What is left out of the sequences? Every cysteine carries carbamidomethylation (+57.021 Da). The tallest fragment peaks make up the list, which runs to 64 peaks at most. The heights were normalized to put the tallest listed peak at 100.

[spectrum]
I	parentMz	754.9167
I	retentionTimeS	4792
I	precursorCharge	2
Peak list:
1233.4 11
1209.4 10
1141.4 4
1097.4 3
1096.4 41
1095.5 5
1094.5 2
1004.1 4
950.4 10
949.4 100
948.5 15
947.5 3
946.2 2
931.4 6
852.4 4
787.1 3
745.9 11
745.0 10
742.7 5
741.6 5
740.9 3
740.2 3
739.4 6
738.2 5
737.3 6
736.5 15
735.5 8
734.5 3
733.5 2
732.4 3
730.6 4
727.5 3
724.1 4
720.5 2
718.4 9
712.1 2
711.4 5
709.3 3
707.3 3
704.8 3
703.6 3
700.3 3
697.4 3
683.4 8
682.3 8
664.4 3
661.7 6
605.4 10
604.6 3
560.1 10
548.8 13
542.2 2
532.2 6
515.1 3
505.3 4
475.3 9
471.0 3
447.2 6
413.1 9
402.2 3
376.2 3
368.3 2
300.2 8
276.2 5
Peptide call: DAILFPSFIHSQK[+6.0201]
Confidence in the match: fair
Next best: DALLFPSFIHSQK[+6.0201] [speculative]
Mass alone cannot separate the I and L versions.
Precursor neutral mass: 1507.819 Da
Peak assignments (first sequence): [(505.3, "y4+"), (852.4, "y7+"), (949.4, "y8+"), (475.3, "y8++"), (1096.4, "y9+"), (548.8, "y9++"), (1209.4, "y10+"), (605.4, "y10++"), (300.2, "b3+"), (413.1, "b4+"), (560.1, "b5+"), (1141.4, "b10+"), (931.4, "y8-H2O+"), (542.2, "b5-H2O+"), (532.2, "a5+"), (745.9, "prec-H2O++"), (950.4, "y8+ isotope"), (1097.4, "y9+ isotope")]

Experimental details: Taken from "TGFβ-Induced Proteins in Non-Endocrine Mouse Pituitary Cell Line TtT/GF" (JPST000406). This one is from Mus musculus. Experimental condition: strain: TtT/GF; material: cultured cells; silac mix: vehicle (light) and SB431542 TGFβ receptor I inhibitor (heavy); fraction: fraction 15. Peptides were generated by digestion with trypsin. Note that the instrument was LTQ Orbitrap. Fragment tolerance: 0.5 m/z.